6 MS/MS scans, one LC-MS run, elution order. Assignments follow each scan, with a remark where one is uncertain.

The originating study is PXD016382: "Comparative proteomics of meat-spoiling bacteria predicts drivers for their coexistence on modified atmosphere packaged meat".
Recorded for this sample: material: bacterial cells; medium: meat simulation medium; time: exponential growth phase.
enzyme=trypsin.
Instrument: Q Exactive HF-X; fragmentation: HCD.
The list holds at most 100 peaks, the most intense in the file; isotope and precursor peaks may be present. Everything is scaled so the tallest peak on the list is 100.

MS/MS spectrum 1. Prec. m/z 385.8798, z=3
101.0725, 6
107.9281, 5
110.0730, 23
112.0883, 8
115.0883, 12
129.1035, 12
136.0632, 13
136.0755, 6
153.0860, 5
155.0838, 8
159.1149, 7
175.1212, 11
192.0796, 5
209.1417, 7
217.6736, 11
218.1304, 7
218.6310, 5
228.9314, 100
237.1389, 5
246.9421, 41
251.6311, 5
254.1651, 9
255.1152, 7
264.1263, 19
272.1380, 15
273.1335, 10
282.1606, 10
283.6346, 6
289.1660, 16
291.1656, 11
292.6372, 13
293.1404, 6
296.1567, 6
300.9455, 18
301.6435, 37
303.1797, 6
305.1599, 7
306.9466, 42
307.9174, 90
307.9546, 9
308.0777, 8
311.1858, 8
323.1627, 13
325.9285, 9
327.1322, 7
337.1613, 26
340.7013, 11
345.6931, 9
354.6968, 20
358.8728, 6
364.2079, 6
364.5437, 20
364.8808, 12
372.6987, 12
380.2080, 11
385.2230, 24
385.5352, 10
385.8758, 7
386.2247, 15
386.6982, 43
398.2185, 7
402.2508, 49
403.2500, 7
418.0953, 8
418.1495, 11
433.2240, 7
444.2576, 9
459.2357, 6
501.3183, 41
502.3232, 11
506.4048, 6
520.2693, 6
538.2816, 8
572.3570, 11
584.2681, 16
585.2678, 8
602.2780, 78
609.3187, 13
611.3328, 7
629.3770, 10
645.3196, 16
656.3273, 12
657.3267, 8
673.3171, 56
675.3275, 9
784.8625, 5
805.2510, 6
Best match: no confident match

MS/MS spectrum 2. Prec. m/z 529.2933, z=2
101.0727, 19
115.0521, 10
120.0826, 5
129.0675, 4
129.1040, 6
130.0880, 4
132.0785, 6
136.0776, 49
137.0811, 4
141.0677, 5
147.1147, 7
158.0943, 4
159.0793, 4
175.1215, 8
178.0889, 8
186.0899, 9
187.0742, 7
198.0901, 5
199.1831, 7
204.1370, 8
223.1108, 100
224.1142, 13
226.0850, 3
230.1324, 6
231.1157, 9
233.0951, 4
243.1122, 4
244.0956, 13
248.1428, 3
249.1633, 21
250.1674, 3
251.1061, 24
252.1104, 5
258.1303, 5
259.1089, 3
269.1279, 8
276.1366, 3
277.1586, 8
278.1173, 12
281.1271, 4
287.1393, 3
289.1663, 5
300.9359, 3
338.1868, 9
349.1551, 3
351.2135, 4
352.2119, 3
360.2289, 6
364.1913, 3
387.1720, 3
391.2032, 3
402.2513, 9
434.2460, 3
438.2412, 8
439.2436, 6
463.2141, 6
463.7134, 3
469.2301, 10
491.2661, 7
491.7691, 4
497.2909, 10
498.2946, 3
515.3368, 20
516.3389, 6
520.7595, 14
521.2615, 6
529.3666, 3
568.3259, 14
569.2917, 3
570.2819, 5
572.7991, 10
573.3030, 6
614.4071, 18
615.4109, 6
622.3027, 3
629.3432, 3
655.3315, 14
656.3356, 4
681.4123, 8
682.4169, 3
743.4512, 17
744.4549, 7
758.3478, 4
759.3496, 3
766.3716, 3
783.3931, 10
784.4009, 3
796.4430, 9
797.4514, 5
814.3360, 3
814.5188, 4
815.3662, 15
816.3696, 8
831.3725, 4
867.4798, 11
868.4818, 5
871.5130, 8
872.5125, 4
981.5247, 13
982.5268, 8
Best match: AN[+0.9840]GAEVLINR, probability 98%
Mods: deamidation on N2
Peak identities: y1-NH3 at 158.0943; a2 at 159.0793; y1 at 175.1215; b2 at 187.0742; b3-H2O at 226.0850; b3 at 244.0956; y2 at 289.1663; y3 at 402.2513; y4 at 515.3368; y4 isotope at 516.3389; y5 at 614.4071; y5 isotope at 615.4109; y6 at 743.4512; y6 isotope at 744.4549; y8 at 871.5130; y8 isotope at 872.5125

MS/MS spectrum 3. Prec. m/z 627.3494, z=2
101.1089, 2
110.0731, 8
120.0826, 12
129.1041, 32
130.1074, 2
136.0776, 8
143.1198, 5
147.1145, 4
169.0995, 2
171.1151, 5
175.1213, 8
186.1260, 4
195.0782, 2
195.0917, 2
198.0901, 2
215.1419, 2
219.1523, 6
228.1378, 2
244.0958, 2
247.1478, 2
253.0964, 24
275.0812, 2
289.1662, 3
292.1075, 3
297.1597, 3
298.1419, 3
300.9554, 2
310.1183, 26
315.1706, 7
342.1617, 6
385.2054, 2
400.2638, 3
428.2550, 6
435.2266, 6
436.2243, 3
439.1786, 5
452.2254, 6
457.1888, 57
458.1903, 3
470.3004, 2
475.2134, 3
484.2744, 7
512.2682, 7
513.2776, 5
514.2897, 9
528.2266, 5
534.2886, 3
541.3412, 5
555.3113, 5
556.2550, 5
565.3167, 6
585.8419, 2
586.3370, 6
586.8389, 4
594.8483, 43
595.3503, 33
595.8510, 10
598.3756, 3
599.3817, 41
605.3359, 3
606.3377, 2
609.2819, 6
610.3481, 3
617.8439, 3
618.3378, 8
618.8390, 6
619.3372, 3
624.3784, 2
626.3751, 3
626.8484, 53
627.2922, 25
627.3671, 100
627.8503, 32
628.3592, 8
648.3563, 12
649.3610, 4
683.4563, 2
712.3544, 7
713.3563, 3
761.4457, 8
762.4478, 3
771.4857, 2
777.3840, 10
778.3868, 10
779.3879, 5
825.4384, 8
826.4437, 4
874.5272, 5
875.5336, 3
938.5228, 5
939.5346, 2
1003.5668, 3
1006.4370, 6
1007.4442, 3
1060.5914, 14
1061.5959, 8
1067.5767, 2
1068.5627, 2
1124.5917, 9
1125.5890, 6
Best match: KGELLM[+15.9949]IYNR selected as M+1, probability 99%
Mods: oxidation on M6
Peak identities: a1 at 101.1089; immonium Y at 136.0776; b2-NH3 at 169.0995; y1 at 175.1213; b2 at 186.1260; y2 at 289.1662; b3-H2O at 297.1597; b3-NH3 at 298.1419; b3 at 315.1706; a4 at 400.2638; b4 at 428.2550; y8++ at 534.2886; b5 at 541.3412; y4 at 565.3167; parent-CH4SO++ at 594.8483; parent-CH4SO++ isotope at 595.3503; parent-CH4SO++ 2nd isotope at 595.8510; parent-H2O++ at 617.8439; parent-NH3++ at 618.3378; parent-NH3++ isotope at 618.8390; parent-NH3++ 2nd isotope at 619.3372; b6-CH4SO at 624.3784; parent++ at 626.8484; y5-CH4SO at 648.3563; y5-CH4SO isotope at 649.3610; y5 at 712.3544; y5 isotope at 713.3563; y6-CH4SO at 761.4457; y6-CH4SO isotope at 762.4478; y6 at 825.4384; y6 isotope at 826.4437; y7-CH4SO at 874.5272; y7-CH4SO isotope at 875.5336; y7 at 938.5228; y7 isotope at 939.5346; y8-CH4SO at 1003.5668; y9-CH4SO at 1060.5914; y9-CH4SO isotope at 1061.5959; y8 at 1067.5767; y9 at 1124.5917; y9 isotope at 1125.5890

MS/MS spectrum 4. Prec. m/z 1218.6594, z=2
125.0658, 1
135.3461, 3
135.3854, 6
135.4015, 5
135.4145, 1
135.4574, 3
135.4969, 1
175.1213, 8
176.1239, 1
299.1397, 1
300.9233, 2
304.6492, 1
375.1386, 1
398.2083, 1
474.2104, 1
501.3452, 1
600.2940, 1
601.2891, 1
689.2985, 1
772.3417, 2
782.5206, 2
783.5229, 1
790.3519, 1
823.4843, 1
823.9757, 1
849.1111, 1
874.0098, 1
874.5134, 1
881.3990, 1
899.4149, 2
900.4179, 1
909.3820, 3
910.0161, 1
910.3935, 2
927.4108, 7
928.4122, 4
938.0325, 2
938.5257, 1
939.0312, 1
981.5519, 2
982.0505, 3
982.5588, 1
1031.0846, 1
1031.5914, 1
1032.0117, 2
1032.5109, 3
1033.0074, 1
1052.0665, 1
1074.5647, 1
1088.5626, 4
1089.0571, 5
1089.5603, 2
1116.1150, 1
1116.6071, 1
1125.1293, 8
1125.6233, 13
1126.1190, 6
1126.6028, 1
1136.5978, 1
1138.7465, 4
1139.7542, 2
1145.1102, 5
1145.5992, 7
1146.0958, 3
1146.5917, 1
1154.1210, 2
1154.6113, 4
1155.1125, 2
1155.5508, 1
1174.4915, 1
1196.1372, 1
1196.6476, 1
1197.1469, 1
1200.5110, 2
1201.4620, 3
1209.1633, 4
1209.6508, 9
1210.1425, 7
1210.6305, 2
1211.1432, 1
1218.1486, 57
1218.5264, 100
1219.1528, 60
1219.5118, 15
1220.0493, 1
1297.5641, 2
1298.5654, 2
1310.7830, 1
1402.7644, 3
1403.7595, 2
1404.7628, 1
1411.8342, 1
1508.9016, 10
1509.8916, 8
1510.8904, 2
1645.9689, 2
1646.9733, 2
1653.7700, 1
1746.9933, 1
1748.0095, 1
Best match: ADGMVSGATHPTGDTVRPALQIIK selected as M+1, probability 99%
Mods: none
Peak identities: b4 at 375.1386; b5 at 474.2104; y4 at 501.3452; b8 at 689.2985; b9-H2O at 772.3417; y7 at 782.5206; y7 isotope at 783.5229; b9 at 790.3519; y15++ at 823.4843; y16++ at 874.0098; y16++ isotope at 874.5134; a10 at 899.4149; a10 isotope at 900.4179; b10-H2O at 909.3820; b10-H2O isotope at 910.3935; b10 at 927.4108; b10 isotope at 928.4122; y18++ at 938.0325; y18++ isotope at 938.5257; y18++ 2nd isotope at 939.0312; y19++ at 981.5519; y19++ isotope at 982.0505; y19++ 2nd isotope at 982.5588; y20++ at 1031.0846; y20++ isotope at 1031.5914; b21++ at 1032.0117; b21++ isotope at 1032.5109; b21++ 2nd isotope at 1033.0074; b22++ at 1088.5626; b22++ isotope at 1089.0571; b22++ 2nd isotope at 1089.5603; y22-H2O++ at 1116.1150; y22-H2O++ isotope at 1116.6071; y22++ at 1125.1293; y22++ isotope at 1125.6233; y22++ 2nd isotope at 1126.1190; b23-NH3++ at 1136.5978; y10 at 1138.7465; y10 isotope at 1139.7542; b23++ at 1145.1102; parent-H2O++ at 1209.1633; parent-NH3++ at 1209.6508; parent-NH3++ isotope at 1210.1425; parent++ at 1218.1486; b14 at 1297.5641; b14 isotope at 1298.5654; y12 at 1310.7830; y13 at 1411.8342; y14 at 1508.9016; y15 at 1645.9689; y15 isotope at 1646.9733; b17 at 1653.7700; y16 at 1746.9933; y16 isotope at 1748.0095

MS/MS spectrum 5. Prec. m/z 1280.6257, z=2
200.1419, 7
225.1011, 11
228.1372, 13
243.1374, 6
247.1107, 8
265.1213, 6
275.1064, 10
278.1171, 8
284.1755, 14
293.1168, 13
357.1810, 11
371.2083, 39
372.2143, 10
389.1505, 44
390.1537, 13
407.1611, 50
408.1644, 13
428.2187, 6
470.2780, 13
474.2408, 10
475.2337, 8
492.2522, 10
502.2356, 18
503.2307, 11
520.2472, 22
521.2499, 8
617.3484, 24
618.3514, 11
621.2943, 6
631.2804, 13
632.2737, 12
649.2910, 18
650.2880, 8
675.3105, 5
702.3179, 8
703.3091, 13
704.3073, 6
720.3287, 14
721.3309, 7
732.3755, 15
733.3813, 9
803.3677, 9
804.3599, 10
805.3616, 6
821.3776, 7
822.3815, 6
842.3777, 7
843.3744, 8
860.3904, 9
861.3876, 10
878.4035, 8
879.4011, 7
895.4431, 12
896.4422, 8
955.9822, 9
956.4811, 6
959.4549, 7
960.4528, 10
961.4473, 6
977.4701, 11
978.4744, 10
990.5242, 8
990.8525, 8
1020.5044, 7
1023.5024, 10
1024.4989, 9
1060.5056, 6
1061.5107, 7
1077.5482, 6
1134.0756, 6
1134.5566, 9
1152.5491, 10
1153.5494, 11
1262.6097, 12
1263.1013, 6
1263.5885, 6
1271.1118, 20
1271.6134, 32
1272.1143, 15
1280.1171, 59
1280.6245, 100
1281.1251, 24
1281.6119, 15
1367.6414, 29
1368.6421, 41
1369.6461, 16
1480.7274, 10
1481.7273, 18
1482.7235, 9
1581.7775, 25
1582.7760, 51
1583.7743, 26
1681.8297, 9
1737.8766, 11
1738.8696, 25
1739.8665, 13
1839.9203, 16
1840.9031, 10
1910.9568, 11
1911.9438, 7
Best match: EYNLEATGVTLSQEQYDFVSHK selected as M+2, probability 85% / EYNLEATGVTLSQ[+0.9840]EQYDFVSHK selected as M+1, probability 10%
Either deamidation, or the instrument picked a heavier isotope.
Mods: none
Protein's organism: Leuconostoc gasicomitatum
Peak identities, taking the likeliest candidate: int(NL-CO) at 200.1419; int(SH) at 225.1011; int(NL) at 228.1372; int(LE) at 243.1374; a2 at 265.1213; b2-H2O at 275.1064; int(YN) at 278.1171; y2 at 284.1755; b2 at 293.1168; int(NLE) at 357.1810; y3 at 371.2083; y3 isotope at 372.2143; b3-H2O at 389.1505; b3-H2O isotope at 390.1537; b3 at 407.1611; b3 isotope at 408.1644; int(NLEA) at 428.2187; y4 at 470.2780; a4 at 492.2522; b4-H2O at 502.2356; b4 at 520.2472; b4 isotope at 521.2499; y5 at 617.3484; y5 isotope at 618.3514; a5 at 621.2943; b5-H2O at 631.2804; b5 at 649.2910; b6-H2O at 702.3179; b6-NH3 at 703.3091; b6-NH3 isotope at 704.3073; b6 at 720.3287; b6 isotope at 721.3309; y6 at 732.3755; y6 isotope at 733.3813; b7-H2O at 803.3677; b7 at 821.3776; b7 isotope at 822.3815; b8-H2O at 860.3904; b8-H2O isotope at 861.3876; b8 at 878.4035; b8 isotope at 879.4011; y7 at 895.4431; y7 isotope at 896.4422; b9-H2O at 959.4549; b9-H2O isotope at 960.4528; b9 at 977.4701; b9 isotope at 978.4744; y8 at 1023.5024; y8 isotope at 1024.4989; b10-H2O at 1060.5056; b10-H2O isotope at 1061.5107; y9 at 1152.5491; y9 isotope at 1153.5494; parent-NH3++ at 1271.1118; parent-NH3++ isotope at 1271.6134; parent-NH3++ 2nd isotope at 1272.1143; y11 at 1367.6414; y11 isotope at 1368.6421; y11 2nd isotope at 1369.6461; y12 at 1480.7274; y12 isotope at 1481.7273; y12 2nd isotope at 1482.7235; y13 at 1581.7775; y13 isotope at 1582.7760; y13 2nd isotope at 1583.7743; y15 at 1737.8766; y15 isotope at 1738.8696; y15 2nd isotope at 1739.8665

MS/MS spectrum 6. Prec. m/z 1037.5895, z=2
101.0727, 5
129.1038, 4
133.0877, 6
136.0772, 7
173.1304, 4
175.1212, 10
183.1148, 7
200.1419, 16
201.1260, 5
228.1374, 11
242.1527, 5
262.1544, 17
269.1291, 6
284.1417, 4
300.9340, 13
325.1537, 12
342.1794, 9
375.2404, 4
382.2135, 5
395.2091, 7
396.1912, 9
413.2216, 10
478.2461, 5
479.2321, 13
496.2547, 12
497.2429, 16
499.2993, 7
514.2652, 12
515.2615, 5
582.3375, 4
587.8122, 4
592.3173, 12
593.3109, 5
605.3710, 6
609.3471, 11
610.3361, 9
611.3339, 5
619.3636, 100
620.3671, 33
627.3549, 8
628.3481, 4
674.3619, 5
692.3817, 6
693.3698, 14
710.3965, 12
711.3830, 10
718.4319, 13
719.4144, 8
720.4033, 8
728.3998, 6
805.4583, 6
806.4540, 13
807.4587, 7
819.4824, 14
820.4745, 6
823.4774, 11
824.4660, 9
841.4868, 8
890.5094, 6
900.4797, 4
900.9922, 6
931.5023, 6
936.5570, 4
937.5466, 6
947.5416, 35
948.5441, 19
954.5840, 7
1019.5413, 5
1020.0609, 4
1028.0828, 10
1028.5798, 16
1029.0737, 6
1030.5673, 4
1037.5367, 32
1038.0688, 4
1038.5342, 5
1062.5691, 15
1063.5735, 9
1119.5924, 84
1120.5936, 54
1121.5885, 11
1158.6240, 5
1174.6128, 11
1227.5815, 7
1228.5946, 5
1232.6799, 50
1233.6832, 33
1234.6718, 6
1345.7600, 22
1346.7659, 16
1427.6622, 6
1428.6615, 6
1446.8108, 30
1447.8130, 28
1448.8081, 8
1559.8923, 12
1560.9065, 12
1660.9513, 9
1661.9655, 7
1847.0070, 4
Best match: QVNATLTLLGDGATVPFISR selected as M+1, probability 99%
Mods: none
Protein's organism: Leuconostoc gasicomitatum
Peak identities: a1 at 101.0727; int(TV-CO) at 173.1304; y1 at 175.1212; int(TV-H2O) at 183.1148; a2 at 200.1419; int(TV) at 201.1260; b2 at 228.1374; y2 at 262.1544; b3-NH3 at 325.1537; b3 at 342.1794; y3 at 375.2404; b4-H2O at 395.2091; b4-NH3 at 396.1912; b4 at 413.2216; b5-H2O at 496.2547; b5-NH3 at 497.2429; b5 at 514.2652; b6-H2O at 609.3471; y5 at 619.3636; y5 isotope at 620.3671; b6 at 627.3549; b7-H2O at 710.3965; b7-NH3 at 711.3830; y6 at 718.4319; b7 at 728.3998; y7 at 819.4824; b8-H2O at 823.4774; b8-NH3 at 824.4660; b8 at 841.4868; y8 at 890.5094; b9-H2O at 936.5570; b9-NH3 at 937.5466; y9 at 947.5416; y9 isotope at 948.5441; b9 at 954.5840; parent-H2O++ at 1028.0828; parent-NH3++ at 1028.5798; parent-NH3++ isotope at 1029.0737; y10 at 1062.5691; y10 isotope at 1063.5735; y11 at 1119.5924; y11 isotope at 1120.5936; y11 2nd isotope at 1121.5885; y12 at 1232.6799; y12 isotope at 1233.6832; y13 at 1345.7600; y13 isotope at 1346.7659; y14 at 1446.8108; y14 isotope at 1447.8130; y14 2nd isotope at 1448.8081; y15 at 1559.8923; y15 isotope at 1560.9065; y16 at 1660.9513; y16 isotope at 1661.9655